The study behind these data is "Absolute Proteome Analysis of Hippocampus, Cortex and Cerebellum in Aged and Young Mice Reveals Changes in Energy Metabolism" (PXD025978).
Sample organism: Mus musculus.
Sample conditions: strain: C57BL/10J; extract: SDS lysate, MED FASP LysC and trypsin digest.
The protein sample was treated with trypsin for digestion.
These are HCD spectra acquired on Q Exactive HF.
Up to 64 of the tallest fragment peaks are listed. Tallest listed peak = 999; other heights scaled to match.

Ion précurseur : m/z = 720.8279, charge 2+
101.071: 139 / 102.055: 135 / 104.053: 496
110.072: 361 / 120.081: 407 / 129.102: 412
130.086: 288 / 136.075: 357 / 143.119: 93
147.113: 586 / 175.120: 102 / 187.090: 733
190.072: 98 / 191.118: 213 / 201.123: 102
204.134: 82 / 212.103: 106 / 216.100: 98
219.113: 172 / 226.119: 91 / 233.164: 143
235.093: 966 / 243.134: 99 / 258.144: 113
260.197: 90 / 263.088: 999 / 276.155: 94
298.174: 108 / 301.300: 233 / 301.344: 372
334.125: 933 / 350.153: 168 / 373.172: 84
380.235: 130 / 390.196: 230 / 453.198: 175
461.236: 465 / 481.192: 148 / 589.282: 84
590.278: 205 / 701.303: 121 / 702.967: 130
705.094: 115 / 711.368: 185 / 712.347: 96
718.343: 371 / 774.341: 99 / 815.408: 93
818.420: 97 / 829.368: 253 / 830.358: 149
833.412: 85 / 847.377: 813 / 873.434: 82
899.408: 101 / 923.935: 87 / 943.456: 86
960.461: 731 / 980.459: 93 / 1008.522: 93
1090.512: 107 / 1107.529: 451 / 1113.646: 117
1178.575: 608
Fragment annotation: 147.113 y1 +K; 276.155 y2 +E; 390.196 y3 +N; 461.236 y4 +A; 590.278 y5 +E; 847.377 y7 +EQ; 960.461 y8 +I; 1107.529 y9 +F; 1178.575 y10 +A; 263.088 b2 +MM; 334.125 b3 +A; 481.192 b4 +F; 129.102 y1-H2O; 130.086 y1-NH3; 258.144 y2-H2O; 373.172 y3-NH3; 701.303 y6-NH3; 829.368 y7-H2O; 830.358 y7-NH3; 1090.512 y9-NH3; 235.093 a2; 453.198 a4; 191.118 int AF-CO; 219.113 int AF; 243.134 int IE; 350.153 int MAF; 101.071 immonium Q; 102.055 immonium E; 104.053 immonium M; 120.081 immonium F
Candidates, best first:
- MMAFIEQEANEK 99%
Modifications: none
Bond coverage: 9 of 11
Neutral mass: 1439.641 Da
Specificity: one end was not made by the enzyme